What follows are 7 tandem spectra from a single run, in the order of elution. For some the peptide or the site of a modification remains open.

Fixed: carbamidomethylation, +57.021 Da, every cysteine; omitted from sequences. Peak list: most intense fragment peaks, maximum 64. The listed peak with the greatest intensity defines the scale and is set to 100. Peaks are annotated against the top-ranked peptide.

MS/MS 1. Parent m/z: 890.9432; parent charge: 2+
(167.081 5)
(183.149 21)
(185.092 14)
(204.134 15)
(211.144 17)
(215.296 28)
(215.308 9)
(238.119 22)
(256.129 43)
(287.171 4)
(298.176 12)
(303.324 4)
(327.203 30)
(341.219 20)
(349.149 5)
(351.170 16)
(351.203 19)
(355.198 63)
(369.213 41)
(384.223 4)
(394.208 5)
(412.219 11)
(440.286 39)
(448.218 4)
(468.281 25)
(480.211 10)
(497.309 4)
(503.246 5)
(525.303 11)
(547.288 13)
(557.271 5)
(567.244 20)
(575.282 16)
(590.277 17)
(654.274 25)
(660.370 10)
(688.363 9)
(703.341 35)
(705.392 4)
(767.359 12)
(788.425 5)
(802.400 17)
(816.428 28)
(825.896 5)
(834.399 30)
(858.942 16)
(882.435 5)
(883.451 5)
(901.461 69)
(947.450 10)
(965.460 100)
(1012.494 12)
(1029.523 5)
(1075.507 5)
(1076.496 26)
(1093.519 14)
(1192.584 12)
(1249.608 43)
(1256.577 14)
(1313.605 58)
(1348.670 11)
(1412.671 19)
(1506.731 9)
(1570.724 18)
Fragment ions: no assignments
Ranking: unassigned

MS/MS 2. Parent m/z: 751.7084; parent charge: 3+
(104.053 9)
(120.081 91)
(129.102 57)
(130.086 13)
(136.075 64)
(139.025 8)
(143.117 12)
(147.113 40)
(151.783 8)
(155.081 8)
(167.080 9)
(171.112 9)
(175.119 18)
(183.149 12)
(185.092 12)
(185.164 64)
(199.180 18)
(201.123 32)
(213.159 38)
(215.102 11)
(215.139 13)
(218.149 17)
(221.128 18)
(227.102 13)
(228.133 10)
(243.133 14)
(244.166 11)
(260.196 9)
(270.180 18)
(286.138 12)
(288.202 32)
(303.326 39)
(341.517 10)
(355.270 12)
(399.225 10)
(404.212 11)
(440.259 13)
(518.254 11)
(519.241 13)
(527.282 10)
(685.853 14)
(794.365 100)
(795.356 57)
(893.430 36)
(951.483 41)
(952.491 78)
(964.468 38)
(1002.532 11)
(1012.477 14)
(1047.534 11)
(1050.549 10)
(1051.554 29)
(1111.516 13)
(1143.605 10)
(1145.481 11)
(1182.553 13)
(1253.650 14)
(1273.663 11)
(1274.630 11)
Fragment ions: no assignments
Ranking: none found

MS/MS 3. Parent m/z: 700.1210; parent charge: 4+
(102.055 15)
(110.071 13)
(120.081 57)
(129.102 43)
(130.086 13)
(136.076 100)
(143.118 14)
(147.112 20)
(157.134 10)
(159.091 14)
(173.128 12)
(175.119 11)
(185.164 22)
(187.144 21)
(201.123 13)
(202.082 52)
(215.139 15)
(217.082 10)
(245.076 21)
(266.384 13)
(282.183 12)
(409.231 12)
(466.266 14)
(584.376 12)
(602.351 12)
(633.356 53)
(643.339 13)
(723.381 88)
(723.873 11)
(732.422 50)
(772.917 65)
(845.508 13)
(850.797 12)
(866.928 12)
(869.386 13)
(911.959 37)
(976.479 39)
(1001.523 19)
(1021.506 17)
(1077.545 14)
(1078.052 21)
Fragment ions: immonium E = 102.055; immonium F = 120.081; y1-H2O+ = 129.102; y1-NH3+ = 130.086; immonium Y = 136.076; y1+ = 147.112; internal-TL-CO = 187.144; internal-TL = 215.139; internal-DE-CO = 217.082; internal-DE = 245.076; internal-PAI = 282.183; y6+ = 633.356; b13++ = 723.381; y7+ = 732.422; b14++ = 772.917; y8+ = 845.508; b16++ = 911.959; b17++ = 976.479
Ranking:
  KEM[+15.9949]GTFANLRPAIVYDELVNASTLK via the M+1 peak [85%]
  KEMGTFANLRP[+15.9949]AIVYDELVNASTLK via the M+1 peak [5%]

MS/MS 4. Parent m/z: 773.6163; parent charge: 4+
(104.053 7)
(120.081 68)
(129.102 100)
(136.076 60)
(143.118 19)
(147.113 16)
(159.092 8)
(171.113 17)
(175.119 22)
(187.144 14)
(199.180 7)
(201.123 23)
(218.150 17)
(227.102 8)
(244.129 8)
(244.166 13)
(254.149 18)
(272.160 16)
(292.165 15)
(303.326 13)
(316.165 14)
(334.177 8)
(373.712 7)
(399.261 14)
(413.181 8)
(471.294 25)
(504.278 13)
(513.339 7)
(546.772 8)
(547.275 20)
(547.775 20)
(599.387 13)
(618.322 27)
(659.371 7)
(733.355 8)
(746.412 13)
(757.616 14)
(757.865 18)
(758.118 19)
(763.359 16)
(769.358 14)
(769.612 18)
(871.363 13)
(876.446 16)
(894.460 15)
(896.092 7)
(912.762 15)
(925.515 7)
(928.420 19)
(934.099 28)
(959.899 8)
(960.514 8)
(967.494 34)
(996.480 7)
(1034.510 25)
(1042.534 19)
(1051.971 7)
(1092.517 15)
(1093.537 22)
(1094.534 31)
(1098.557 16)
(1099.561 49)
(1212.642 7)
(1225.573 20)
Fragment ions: immonium M = 104.053; immonium Y = 136.076; y1+ = 175.119; y4-NH3++ = 244.129; b2+ = 292.165; y6++ = 373.712; y4+ = 504.278; y5+ = 618.322; y6+ = 746.412; p-CH4SO++++ = 757.616; p-CH4SO++++ iso1 = 757.865; p-CH4SO++++ iso2 = 758.118; b6+ = 763.359; p-NH3++++ = 769.358; p-NH3++++ iso1 = 769.612; b7+ = 876.446; y24+++ = 934.099; y16++ = 959.899; y18++ = 1051.971
Ranking:
  YKDLQDIIAILGM[+15.9949]DELSEEDKNTVER + a calcium ion in place of two protons (+37.947 Da) (site open) [40%]

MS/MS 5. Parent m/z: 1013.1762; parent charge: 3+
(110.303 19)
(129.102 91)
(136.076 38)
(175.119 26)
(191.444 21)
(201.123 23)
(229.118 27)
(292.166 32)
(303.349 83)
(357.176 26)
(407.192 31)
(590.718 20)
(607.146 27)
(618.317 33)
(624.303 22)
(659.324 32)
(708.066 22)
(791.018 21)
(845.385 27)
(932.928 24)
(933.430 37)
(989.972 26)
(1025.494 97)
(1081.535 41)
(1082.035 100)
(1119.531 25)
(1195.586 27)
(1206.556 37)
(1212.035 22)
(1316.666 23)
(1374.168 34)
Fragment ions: no assignments
Ranking: no reliable match

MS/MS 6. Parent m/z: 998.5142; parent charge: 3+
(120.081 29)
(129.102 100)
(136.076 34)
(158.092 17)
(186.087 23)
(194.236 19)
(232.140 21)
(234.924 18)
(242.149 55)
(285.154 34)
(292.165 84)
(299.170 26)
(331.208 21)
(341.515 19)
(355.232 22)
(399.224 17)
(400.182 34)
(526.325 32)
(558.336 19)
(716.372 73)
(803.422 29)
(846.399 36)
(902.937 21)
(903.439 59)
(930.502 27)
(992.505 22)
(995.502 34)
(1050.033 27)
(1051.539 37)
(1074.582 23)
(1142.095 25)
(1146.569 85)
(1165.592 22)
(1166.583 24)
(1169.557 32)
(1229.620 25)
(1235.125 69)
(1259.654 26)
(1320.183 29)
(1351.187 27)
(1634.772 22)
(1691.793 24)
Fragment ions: immonium Y = 136.076; y1-NH3+ = 158.092; y2+ = 232.140; b2+ = 292.165; y3+ = 331.208; internal-AILG = 355.232; y5+ = 558.336; y15++ = 846.399; y16++ = 902.937; y16++ iso1 = 903.439; y8+ = 930.502; y19++ = 1051.539; b9+ = 1074.582; y10+ = 1146.569; y21++ = 1165.592; y22++ = 1229.620; y11+ = 1259.654; y14+ = 1634.772; y15+ = 1691.793
Ranking:
  YKELQDIIAILGMDELSEEDKQVVGR via the M+2 peak [95%]

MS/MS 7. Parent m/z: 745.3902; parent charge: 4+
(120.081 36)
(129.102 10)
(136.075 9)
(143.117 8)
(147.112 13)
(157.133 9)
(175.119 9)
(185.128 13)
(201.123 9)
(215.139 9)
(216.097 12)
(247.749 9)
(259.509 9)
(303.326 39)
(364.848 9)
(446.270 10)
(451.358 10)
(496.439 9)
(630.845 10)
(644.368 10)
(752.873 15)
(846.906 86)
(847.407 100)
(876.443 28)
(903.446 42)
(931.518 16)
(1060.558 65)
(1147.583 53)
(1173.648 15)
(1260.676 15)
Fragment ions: immonium Y = 136.075; internal-IA-CO = 157.133; y1+ = 175.119; internal-IA = 185.128; internal-LS = 201.123; internal-LT = 215.139; y4+ = 446.270; y11++ = 630.845; y13++ = 752.873; y15++ = 846.906; y15++ iso1 = 847.407; b7+ = 876.443; y16++ = 903.446; y8+ = 931.518; b9+ = 1060.558; y10+ = 1147.583; b10+ = 1173.648; y11+ = 1260.676
Ranking:
  YKS[+27.9949]LQDIIAILGMDELSEEDKLTVAR [25%]
  [+27.9949]-YKSLQDIIAILGMDELSEEDKLTVAR [5%]

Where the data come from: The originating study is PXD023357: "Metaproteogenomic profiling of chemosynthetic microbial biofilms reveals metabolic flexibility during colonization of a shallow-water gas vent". The sample: organism: microbial mat metagenome (Epsilon- and Gammaproteobacteria); material: filamentous microbial biofilm; setting: shallow-water marine gas vent, about 3 m depth; extract: total protein, Laemmli buffer and urea, in-gel trypsin digest; method: label-free nanoLC-MS/MS, C18, Q Exactive HF, data-dependent acquisition. The proteins were cleaved with trypsin.